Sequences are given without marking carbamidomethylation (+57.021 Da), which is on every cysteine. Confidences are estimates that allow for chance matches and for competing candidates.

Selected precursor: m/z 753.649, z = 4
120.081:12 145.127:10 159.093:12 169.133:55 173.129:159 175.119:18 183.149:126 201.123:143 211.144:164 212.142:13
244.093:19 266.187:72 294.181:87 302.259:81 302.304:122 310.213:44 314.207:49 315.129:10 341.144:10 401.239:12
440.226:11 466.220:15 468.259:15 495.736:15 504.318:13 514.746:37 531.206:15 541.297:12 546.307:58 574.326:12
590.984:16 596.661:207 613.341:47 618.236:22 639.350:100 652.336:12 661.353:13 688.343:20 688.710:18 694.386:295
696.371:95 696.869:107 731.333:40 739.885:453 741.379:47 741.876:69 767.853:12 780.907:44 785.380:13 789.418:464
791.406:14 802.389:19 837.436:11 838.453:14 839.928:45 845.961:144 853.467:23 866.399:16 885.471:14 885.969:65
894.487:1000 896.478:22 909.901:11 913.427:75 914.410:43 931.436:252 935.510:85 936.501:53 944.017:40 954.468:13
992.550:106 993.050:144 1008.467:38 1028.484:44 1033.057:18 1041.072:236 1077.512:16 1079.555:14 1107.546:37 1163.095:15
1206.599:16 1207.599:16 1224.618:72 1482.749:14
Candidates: {"SLLSSAENEPPVPLVSNWRPPQPINNR": "very high"}
Molecular formula: C133H211N39O41
Matched intensity: 83%
Bond coverage: 19 of 26
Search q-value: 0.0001
Protein: Carbonic anhydrase 3 (CA3, P07451)
Location: 227-253
Organism: Homo sapiens
Observed mass: 3010.567 Da
What each peak is: y1 at 175.119, y5 at 613.341, y7 at 838.453, y8 at 935.510, y8++ at 468.259, y9++ at 546.307, y10++ at 639.350, y11++ at 696.371, y12++ at 739.885, y13++ at 789.418, y14++ at 845.961, y15++ at 894.487, y15+++ at 596.661, y16++ at 944.017, y17++ at 992.550, y18++ at 1041.072, y18+++ at 694.386, b2 at 201.123, b3 at 314.207, b4 at 401.239, b7 at 688.343, b8 at 802.389, b9 at 931.436, b10 at 1028.484, b12 at 1224.618, y13-NH3++ at 780.907, y15-H2O++ at 885.471, y15-NH3++ at 885.969, b6-H2O at 541.297, b9-H2O at 913.427, b9-NH3 at 914.410, b12-H2O at 1206.599, a2 at 173.129, int. PL-CO at 183.149, int. PL at 211.144, int. EN at 244.093, int. PPV at 294.181, int. VPL at 310.213, int. AEN at 315.129, int. NEP at 341.144, int. PPVPL at 504.318, immonium W at 159.093, y11++ 13C at 696.869, y17++ 13C at 993.050, b12-H2O 13C at 1207.599

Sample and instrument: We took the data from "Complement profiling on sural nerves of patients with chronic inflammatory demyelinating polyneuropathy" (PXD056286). The sample material stems from Homo sapiens. Sample conditions: material: sural nerve. Proteolytic enzyme: trypsin. Acquisition: HCD on Q Exactive HF.